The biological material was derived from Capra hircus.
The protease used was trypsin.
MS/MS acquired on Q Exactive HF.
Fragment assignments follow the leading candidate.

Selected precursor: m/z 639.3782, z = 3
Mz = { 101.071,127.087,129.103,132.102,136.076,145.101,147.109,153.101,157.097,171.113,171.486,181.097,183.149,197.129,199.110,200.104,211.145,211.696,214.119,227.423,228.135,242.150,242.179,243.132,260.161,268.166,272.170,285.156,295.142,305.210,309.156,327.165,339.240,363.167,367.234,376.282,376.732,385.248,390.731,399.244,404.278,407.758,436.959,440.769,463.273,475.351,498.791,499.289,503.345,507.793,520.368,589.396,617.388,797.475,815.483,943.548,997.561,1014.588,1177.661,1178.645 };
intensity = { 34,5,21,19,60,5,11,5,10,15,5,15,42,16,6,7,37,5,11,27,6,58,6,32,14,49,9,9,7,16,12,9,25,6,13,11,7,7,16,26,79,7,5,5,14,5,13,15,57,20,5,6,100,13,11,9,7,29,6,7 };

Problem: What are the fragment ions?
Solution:
101.071  Q immonium
129.103  internal GV-CO
132.102  y1
136.076  Y immonium
157.097  internal GV
171.113  internal LG
183.149  internal LP-CO
200.104  internal QA
211.145  internal LP
214.119  internal VN
228.135  internal VQ
242.150  y2-H2O
243.132  y2-NH3
260.161  y2
268.166  internal PLG
285.156  internal GVQ
305.210  whole tag
309.156  internal PTQ-H2O
327.165  internal PTQ
363.167  internal QAY
367.234  internal PLGV
376.282  a1
404.278  b1
475.351  a2
503.345  b2
589.396  a3
617.388  b3
797.475  b5-H2O
815.483  b5
943.548  b6
997.561  b7-NH3
1014.588  b7
1177.661  b8

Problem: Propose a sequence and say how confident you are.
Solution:
- (+304.21)-VVNPTQAYLPLGVQL (0.99)

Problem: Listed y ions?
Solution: y1 and y2.

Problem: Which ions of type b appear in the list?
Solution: b1, b2, b3, b5, b6, b7 and b8.

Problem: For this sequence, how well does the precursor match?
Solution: The calculated value is m/z 639.3768, and the resulting error is +2.2 ppm.